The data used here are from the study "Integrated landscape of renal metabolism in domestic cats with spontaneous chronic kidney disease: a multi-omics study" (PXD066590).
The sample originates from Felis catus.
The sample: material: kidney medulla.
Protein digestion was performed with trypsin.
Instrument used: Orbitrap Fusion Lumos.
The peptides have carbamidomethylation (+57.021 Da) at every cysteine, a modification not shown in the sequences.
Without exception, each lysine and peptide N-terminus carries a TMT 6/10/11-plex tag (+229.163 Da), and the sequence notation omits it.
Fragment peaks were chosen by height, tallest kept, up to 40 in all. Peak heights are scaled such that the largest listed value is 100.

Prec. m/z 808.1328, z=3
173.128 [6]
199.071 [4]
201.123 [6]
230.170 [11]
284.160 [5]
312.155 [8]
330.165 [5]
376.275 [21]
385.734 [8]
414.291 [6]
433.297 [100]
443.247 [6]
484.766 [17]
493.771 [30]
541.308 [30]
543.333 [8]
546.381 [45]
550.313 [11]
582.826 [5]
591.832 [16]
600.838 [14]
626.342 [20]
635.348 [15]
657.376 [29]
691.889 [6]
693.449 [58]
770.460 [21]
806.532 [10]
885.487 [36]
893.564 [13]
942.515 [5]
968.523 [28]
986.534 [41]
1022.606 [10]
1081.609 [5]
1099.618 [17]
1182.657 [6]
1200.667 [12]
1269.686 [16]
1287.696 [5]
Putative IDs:
* AIENIDTLTSLESLFLGK | 99%
Chemical formula: C104[13C]8H186N22[15N]2O34 | Precursor mass error: -0.3 ppm | Share of listed intensity explained: 74% | Cleavages seen: 16 of 17 | Measured neutral mass: 2421.377 Da
Interpreted peaks:
173.128 [6] <internal SL-CO>
199.071 [4] <?>
201.123 [6] <internal SL>
230.170 [11] <intact tag>
284.160 [5] <?>
312.155 [8] <internal IDT-H2O>
330.165 [5] <internal IDT>
376.275 [21] <y1>
385.734 [8] <?>
414.291 [6] <b2>
433.297 [100] <y2>
443.247 [6] <internal IDTL>
484.766 [17] <?>
493.771 [30] <?>
541.308 [30] <?>
543.333 [8] <b3>
546.381 [45] <y3>
550.313 [11] <?>
582.826 [5] <?>
591.832 [16] <?>
600.838 [14] <?>
626.342 [20] <?>
635.348 [15] <?>
657.376 [29] <b4>
691.889 [6] <?>
693.449 [58] <y4>
770.460 [21] <b5>
806.532 [10] <y5>
885.487 [36] <b6>
893.564 [13] <y6>
942.515 [5] <?>
968.523 [28] <b7-H2O>
986.534 [41] <b7>
1022.606 [10] <y7>
1081.609 [5] <b8-H2O>
1099.618 [17] <b8>
1182.657 [6] <b9-H2O>
1200.667 [12] <b9>
1269.686 [16] <b10-H2O>
1287.696 [5] <b10>